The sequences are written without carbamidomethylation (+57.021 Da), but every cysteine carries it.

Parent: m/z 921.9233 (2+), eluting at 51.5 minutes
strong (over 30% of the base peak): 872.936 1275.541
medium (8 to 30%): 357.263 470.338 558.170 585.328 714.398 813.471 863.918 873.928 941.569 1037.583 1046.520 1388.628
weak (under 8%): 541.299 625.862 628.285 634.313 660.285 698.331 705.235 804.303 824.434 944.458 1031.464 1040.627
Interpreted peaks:
470.338: y(4)
558.170: b(5)-H3PO4
705.235: b(6)-H3PO4
714.398: y(6)
804.303: b(7)-H3PO4
813.471: y(7)
872.936: precursor-H3PO4 2+
941.569: y(8)
1031.464: b(9)-H3PO4
1040.627: y(9)
1275.541: b(11)-H3PO4
1388.628: b(12)-H3PO4
First choice: S[+79.9663]DEEDFVKVEDLPLK
Posterior probability: 99%
PTMs: phosphorylation on S1; Explained intensity: 69%; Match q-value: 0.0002; From protein: Pericentriolar material 1 protein (PCM1, Q15154); Position in protein: 1958-1972; Protein's organism: Homo sapiens; Precursor neutral mass: 1841.832 Da; Order not fixed by the main ion series: S1-F6, E10-D11, L12-K15

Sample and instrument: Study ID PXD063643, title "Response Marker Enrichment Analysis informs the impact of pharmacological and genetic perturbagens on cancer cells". Taxon: Homo sapiens. Sample details: strain: P31/FUJ; material: acute myeloid leukaemia cell line cells; health: acute myeloid leukaemia; extract: phosphopeptide enrichment (TiO2). Enzymatic digestion was performed using trypsin. Acquired on Q Exactive.